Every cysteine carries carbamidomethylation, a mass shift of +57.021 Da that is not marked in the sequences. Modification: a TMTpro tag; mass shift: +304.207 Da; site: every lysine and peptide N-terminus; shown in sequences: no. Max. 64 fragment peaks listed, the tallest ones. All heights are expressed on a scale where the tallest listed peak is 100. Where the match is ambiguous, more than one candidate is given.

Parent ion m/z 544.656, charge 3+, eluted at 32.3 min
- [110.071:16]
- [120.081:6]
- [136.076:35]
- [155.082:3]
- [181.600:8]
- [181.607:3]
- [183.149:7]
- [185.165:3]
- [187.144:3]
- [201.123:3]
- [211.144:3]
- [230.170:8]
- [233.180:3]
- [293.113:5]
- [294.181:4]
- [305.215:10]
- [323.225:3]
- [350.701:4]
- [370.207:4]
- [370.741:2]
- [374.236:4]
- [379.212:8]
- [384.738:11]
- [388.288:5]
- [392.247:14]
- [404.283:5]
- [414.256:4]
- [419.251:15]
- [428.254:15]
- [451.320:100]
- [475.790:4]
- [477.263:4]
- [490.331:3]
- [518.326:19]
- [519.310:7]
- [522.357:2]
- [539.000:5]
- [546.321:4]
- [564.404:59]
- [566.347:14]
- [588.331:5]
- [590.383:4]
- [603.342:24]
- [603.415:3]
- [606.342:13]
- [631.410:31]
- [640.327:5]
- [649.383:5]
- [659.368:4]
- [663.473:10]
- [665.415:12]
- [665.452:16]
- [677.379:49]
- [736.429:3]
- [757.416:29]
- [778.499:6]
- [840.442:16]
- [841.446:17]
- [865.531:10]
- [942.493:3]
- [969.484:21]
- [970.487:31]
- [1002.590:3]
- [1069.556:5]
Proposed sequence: VDSAYEVIK
Assignment confidence: 99%
Elemental formula: C62[13C]14H124N12[15N]4O22
Monoisotopic mass: 1630.9427 Da
Backbone bonds with an ion: 8 of 8
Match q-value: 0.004
Order not shown by the fragments: none
Matched peaks: 451.320 (y(1)), 564.404 (y(2)), 677.379 (b(4)), 136.076 (Y immonium), 969.484 (b(6)), 840.442 (b(5)), 606.342 (b(3)), 663.473 (y(3)), 305.215 (intact tag), 519.310 (b(2)), 293.113 (int(YE)), 649.383 (a(4)), 404.283 (b(1)), 588.331 (b(3)-H2O), 659.368 (b(4)-H2O)

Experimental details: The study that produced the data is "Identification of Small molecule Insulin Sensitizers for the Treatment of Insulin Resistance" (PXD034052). Source species: Mus musculus. The sample: multiplex: pooled TMTpro-16plex channels of mixed experimental conditions. Proteolysis: trypsin. Run on Orbitrap Eclipse, fragmented with HCD.